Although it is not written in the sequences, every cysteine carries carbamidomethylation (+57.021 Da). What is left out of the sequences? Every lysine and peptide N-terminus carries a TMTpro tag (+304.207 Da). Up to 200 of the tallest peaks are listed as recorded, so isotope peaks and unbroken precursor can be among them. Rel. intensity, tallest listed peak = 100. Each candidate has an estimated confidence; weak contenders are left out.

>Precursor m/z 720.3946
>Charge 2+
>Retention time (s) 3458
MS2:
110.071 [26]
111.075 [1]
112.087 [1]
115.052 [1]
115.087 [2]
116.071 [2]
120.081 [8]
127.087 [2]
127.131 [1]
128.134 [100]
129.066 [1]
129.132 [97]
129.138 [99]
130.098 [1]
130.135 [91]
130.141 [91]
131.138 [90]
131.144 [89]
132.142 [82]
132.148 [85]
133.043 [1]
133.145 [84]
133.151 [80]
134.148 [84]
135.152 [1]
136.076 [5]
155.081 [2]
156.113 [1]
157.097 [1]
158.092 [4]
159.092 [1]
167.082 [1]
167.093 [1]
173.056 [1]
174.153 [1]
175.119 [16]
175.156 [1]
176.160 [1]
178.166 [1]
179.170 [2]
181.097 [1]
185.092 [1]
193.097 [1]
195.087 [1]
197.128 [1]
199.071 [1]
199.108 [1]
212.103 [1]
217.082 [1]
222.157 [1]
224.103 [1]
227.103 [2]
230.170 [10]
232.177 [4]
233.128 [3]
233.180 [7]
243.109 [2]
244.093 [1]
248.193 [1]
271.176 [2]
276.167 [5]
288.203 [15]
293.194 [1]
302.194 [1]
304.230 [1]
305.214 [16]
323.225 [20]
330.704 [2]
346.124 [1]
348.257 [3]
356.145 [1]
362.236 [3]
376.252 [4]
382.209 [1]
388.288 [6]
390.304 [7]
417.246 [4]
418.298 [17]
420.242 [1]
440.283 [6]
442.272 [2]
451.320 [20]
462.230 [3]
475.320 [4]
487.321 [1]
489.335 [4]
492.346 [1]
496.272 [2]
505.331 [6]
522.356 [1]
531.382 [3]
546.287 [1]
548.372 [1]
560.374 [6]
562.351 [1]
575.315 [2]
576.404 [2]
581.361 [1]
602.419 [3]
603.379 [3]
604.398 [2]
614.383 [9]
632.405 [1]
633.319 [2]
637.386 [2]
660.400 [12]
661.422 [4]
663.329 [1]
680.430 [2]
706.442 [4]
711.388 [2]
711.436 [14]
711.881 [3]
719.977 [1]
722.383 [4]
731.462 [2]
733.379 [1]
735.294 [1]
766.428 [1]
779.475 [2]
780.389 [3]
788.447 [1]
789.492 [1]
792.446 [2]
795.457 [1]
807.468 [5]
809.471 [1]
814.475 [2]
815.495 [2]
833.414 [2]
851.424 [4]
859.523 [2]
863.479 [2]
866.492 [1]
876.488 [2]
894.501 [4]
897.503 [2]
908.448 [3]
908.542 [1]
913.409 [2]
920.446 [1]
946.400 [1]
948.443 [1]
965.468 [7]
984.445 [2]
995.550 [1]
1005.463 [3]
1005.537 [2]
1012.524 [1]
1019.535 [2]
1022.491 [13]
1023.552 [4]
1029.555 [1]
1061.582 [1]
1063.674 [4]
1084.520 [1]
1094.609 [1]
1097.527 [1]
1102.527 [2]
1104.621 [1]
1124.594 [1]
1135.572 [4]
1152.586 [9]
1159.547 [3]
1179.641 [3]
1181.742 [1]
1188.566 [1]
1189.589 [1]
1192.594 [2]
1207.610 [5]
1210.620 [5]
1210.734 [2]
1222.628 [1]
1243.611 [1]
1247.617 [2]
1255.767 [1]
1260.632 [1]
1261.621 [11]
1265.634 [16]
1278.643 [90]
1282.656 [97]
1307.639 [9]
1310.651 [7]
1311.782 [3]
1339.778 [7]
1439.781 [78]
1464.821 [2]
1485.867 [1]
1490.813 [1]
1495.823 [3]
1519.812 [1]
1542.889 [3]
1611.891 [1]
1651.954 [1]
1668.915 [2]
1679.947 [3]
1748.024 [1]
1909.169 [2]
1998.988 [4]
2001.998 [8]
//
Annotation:
R-17 immonium 112.087
F immonium 120.081
tag reporter 127.131
tag reporter 128.134
tag reporter 129.132
tag reporter 129.138
tag reporter 130.135
tag reporter 130.141
tag reporter 131.138
tag reporter 131.144
tag reporter 132.142
tag reporter 132.148
tag reporter 133.145
tag reporter 133.151
tag reporter 134.148
tag reporter 135.152
y1-17 158.092
y1 175.119
y2-17 271.176
y2 288.203
cleaved tag 305.214
a1 390.304
y3 417.246
b1 418.298
y4 546.287
a3 632.405
y5 633.319
b3 660.400
p-18^2 711.388
p-17^2 711.881
a4 779.475
y6 780.389
b4 807.468
b5-18 876.488
b5 894.501
y7 908.448
a6 995.550
y8-17 1005.463
b6-18 1005.537
y8 1022.491
b6 1023.552
a7 1124.594
b7 1152.586
p 1439.781
Candidate sequences:
1. INQFSEEIR (0.99)
Chemical formula: C57[13C]7H103N15[15N]2O20
Theoretical neutral mass: 1438.7741 Da
Mass error: +0.4 ppm
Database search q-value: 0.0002
Protein: Intraflagellar transport 74 homolog (Chlamydomonas) (Ift74, F7FIM8)
Position in protein: 333-341
Neutral mass: 1438.775 Da
Order not fixed by the main ion series: none

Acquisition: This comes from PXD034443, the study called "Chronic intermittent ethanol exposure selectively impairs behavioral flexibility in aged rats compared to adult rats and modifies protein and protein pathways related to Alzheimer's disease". The sample is from Rattus norvegicus. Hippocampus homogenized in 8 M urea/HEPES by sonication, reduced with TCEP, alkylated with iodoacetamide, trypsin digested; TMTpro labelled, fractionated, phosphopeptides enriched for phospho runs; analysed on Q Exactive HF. The sample: material: hippocampus; time: aged (70 weeks old at start); tmt mix: ethanol gavage and water gavage rats; fraction: 21. For digestion, trypsin was used. The mass spectrometer was Q Exactive HF.